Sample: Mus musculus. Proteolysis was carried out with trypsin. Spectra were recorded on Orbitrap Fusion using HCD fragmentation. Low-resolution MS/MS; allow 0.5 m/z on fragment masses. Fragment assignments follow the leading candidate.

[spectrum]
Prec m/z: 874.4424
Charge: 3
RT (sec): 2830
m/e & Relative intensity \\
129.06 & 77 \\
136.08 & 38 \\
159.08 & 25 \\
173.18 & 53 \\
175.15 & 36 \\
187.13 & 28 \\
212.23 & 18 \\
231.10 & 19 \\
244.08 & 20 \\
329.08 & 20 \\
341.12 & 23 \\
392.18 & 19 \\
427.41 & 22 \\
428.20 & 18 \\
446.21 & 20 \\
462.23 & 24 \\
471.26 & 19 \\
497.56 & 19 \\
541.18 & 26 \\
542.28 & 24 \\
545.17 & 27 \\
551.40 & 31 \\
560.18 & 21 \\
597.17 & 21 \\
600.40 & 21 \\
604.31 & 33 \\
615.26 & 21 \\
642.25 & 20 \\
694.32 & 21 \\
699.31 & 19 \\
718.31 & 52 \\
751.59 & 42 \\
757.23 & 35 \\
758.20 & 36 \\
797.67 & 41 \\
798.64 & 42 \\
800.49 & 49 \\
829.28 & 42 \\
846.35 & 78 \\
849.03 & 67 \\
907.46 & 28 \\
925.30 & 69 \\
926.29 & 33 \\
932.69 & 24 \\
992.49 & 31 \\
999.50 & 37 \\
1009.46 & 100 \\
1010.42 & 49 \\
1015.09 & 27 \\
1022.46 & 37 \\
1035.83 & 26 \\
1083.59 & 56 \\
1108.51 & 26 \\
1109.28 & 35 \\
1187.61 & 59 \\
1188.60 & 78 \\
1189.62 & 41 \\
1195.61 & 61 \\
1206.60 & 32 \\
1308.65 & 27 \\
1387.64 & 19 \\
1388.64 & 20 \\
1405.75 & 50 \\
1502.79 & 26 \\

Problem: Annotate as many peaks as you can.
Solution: 136.08: Y immonium | 175.15: y1 | 329.08: b3 | 446.21: y4 | 541.18: b5 | 560.18: b11^2+ | 604.31: y6 | 642.25: b6 | 694.32: y13-18^2+ | 699.31: b7 | 718.31: y7 | 757.23: b15^2+ | 800.49: y15^2+ | 846.35: y8 | 849.03: y16^2+ | 907.46: b9-18 | 925.30: b9 | 926.29: b9 isotope | 992.49: y9-17 | 1009.46: y9 | 1010.42: y9 isotope | 1022.46: b10 | 1108.51: y10 | 1195.61: y11 | 1308.65: y12 | 1388.64: y13-17 | 1405.75: y13 | 1502.79: y14

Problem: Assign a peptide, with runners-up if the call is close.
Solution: AKEPDTGPEPPPPLSVYQNGTATVR
Chance of being right: 0.99

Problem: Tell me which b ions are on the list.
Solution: b3, b5, b6, b7, b9, b10, b11 and b15.